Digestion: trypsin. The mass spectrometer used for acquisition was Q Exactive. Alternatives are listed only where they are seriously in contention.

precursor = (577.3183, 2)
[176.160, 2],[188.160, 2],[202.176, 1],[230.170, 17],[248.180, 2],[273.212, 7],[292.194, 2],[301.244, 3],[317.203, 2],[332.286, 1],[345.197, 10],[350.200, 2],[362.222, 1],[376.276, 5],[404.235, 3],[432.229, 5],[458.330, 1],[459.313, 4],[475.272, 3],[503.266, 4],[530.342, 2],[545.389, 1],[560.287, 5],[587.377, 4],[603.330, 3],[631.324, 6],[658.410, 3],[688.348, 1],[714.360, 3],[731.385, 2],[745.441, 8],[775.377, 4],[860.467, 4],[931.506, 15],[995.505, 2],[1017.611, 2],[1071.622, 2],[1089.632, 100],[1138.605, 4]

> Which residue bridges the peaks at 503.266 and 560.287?
Measured gap 57.021 versus residue mass 57.021: a match to glycine (G).

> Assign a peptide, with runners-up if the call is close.
[TMT6plex]-DSAGAM[Oxidation]K[TMT6plex] - firm, 99%

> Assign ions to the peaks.
230.170 = whole tag, 317.203 = a1, 345.197 = b1, 376.276 = y1, 404.235 = a2, 432.229 = b2, 459.313 = y2-CH4SO, 475.272 = a3, 503.266 = b3, 560.287 = b4, 603.330 = a5, 631.324 = b5, 658.410 = y5-CH4SO, 714.360 = b6-CH4SO, 745.441 = y6-CH4SO

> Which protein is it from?
Plasma serine protease inhibitor (SERPINA5, P05154), residues 164 to 170.